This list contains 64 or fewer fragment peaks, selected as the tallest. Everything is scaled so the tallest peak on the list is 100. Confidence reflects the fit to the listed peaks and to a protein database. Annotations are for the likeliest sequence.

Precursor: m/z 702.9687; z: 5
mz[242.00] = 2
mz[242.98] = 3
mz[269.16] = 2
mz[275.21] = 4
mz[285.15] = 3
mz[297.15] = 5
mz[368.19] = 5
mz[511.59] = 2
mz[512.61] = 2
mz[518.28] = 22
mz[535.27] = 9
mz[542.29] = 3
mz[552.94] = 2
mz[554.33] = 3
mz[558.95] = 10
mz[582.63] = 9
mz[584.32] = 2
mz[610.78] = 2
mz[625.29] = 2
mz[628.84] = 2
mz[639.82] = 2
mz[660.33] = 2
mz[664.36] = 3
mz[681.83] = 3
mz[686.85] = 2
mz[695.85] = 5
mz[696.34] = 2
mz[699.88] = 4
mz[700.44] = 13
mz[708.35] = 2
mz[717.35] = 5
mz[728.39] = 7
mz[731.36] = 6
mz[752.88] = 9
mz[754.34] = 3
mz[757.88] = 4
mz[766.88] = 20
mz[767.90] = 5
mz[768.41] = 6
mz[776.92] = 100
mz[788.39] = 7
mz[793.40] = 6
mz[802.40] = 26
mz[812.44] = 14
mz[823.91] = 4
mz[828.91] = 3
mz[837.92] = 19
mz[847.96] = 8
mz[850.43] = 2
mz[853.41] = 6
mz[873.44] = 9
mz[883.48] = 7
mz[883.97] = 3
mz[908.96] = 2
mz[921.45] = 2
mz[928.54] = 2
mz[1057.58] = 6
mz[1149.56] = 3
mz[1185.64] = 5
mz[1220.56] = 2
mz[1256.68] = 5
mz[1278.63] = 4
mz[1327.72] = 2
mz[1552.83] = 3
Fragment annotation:
275.21: y2
285.15: b4
297.15: int(AAPG)
368.19: int(PGAAA)
518.28: y15 3+
554.33: int(PKAEK)
584.32: y10-H2O 2+
610.78: b15 2+
628.84: y11 2+
660.33: b16 2+
664.36: y12 2+
686.85: b17-H2O 2+
695.85: b17 2+
699.88: y13 2+
700.44: y6
728.39: y14 2+
731.36: b18 2+
757.88: b19-H2O 2+
766.88: b19 2+
767.90: y15-H2O 2+
768.41: y15-NH3 2+
776.92: y15 2+
793.40: b20-H2O 2+
802.40: b20 2+
812.44: y16 2+
828.91: b21-H2O 2+
837.92: b21 2+
847.96: y17 2+
873.44: b22 2+
883.48: y18 2+
908.96: b23 2+
928.54: y8
1057.58: y9
1149.56: b14
1185.64: y10
1256.68: y11
1327.72: y12
1552.83: y15
Proposed sequence: GLGGGGGGVTMPAHAVAAAAAAAAAPGAAAQEEVPKAEKK [0.99]
PTMs: none
Elemental formula: C150H248N46O49S
Error: +0.6 ppm
Source protein: Putative 60S ribosomal protein (C3747_344g27, A0A2V2V4E5)
Taxon: Trypanosoma cruzi
Order not fixed by the main ion series: G1-G4, G5-H14, E33-V34, P35-E38

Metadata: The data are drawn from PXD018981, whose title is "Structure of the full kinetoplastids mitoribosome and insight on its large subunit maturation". Organisms in this study: Leishmania tarentolae and Trypanosoma cruzi cruzi. Proteins were cut into peptides with trypsin. The spectra were recorded on Q Exactive.